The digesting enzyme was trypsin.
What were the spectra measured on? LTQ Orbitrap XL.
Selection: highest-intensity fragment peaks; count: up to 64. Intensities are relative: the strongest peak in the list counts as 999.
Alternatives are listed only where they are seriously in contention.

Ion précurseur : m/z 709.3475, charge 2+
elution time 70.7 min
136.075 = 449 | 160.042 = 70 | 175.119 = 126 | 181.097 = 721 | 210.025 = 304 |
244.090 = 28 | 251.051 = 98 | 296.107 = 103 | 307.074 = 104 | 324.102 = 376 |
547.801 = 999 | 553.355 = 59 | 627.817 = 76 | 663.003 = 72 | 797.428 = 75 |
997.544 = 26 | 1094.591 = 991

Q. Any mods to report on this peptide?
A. Yes. What should be reported: carbamidomethylation on C2.

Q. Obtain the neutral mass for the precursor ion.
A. From (m/z − 1.00728) × 2 we get 1416.680 Da.

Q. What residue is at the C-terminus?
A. It is arginine (R).

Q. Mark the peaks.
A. 175.119 [y(1)], 553.355 [y(4)], 797.428 [y(6)], 997.544 [y(8)], 1094.591 [y(9)], 547.801 [y(9)++], 627.817 [y(10)++], 324.102 [b(2)], 296.107 [a(2)], 136.075 [imm(Y)]

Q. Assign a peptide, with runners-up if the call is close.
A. YC(cam)PSIEDKIHR 0.99

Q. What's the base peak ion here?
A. m/z 547.801, ion y(9)++, the last 9 residues (PSIEDKIHR), charge 2+.

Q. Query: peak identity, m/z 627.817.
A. The peak at m/z 627.817 comes from y(10)++, that is, the last 10 residues (CPSIEDKIHR), charge 2+.